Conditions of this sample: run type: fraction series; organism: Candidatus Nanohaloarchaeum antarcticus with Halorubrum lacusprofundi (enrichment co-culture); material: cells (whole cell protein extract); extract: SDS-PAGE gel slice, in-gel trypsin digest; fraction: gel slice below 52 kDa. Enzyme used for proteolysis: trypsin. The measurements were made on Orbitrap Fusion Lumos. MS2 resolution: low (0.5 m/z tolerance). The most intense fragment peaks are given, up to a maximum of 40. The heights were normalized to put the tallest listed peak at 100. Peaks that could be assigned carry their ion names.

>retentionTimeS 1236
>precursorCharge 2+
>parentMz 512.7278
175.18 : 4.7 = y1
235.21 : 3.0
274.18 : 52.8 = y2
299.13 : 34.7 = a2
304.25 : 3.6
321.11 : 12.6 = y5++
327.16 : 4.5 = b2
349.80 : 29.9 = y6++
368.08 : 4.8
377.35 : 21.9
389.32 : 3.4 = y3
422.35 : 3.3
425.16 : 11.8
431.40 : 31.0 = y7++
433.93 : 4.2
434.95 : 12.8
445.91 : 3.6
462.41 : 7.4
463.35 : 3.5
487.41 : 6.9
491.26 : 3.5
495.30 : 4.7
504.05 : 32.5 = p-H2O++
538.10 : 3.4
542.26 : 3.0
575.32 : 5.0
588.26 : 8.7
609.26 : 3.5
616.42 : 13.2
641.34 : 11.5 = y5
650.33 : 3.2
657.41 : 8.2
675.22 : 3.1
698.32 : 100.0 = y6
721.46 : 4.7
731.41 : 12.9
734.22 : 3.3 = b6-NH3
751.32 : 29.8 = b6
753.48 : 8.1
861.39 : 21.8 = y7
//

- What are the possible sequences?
  1. YYGHDDVR 99%

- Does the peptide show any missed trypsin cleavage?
  Count: 0.